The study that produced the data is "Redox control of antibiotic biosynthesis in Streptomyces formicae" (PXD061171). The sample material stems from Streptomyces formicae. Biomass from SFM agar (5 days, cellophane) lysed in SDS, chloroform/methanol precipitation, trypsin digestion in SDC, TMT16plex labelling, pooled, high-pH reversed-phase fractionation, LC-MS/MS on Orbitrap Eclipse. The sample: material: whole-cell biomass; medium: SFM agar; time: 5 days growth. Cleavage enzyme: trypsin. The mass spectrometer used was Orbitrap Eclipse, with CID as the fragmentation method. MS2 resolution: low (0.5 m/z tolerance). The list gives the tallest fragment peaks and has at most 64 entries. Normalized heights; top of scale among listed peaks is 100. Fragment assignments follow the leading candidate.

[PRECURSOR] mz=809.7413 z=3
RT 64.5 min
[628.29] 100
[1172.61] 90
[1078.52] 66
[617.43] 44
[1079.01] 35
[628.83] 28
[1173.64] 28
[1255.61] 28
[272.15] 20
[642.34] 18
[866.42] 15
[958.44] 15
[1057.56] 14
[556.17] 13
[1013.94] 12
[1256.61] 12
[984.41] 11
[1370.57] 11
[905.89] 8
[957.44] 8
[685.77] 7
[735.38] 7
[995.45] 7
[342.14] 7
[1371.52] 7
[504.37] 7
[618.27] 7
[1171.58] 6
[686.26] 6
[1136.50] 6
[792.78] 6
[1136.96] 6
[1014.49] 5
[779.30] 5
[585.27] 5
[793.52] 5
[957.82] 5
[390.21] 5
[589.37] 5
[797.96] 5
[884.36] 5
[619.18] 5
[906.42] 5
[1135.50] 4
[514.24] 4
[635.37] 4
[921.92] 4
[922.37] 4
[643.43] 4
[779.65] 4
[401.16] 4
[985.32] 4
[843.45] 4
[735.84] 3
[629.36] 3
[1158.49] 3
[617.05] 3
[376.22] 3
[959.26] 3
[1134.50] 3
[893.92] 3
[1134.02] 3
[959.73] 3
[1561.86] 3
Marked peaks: y2 +PR at 272.15 | y3 +E at 401.16 | y4 +L at 514.24 | y5 +A at 585.27 | y6 +G at 642.34 | y7 +H at 779.30 | y7++ at 390.21 | y8 +S at 866.42 | y9 +E at 995.45 | y10 +Y at 1158.49 | y11 +P at 1255.61 | y11++ at 628.29 | y12 +D at 1370.57 | y12++ at 685.77 | y13++ +V at 735.38 | y14++ +D at 792.78 | y16++ +PE at 905.89 | b1 +[TMTpro]-A at 376.22 | b3 +AG at 504.37 | b4 +L at 617.43 | b6 +PE at 843.45 | b7 +D at 958.44 | b8 +V at 1057.56 | b9 +D at 1172.61 | b10++ +P at 635.37 | b12 +YE at 1561.86 | b15++ +SHG at 921.92 | b16++ +A at 957.44 | b17++ +L at 1013.94 | b18++ +E at 1078.52 | b14-H2O++ at 884.36 | a4 at 589.37 | b4 M+1 at 618.27 | y6 M+1 at 643.43 | b7 M+1 at 959.26 | b9 M+1 at 1173.64 | y11 M+1 at 1256.61 | y12 M+1 at 1371.52
Top hit: [TMTpro]-AAGLPEDVDPYESHGALEPR (high, 99%)
Modified residues: a TMTpro tag on the N-terminus
Elemental formula: C100[13C]7H164N26[15N]2O36
Precursor mass error: -0.7 ppm
Explained intensity: 76%
Cleavages seen: 16 of 19
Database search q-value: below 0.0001
From protein: DeoR-family transcriptional regulator (KY5_1439c, A0A291Q4N6)
Protein positions: 129-148
Taxon: Streptomyces formicae
Order not shown by the fragments: A2-G3, P5-E6, P19-R20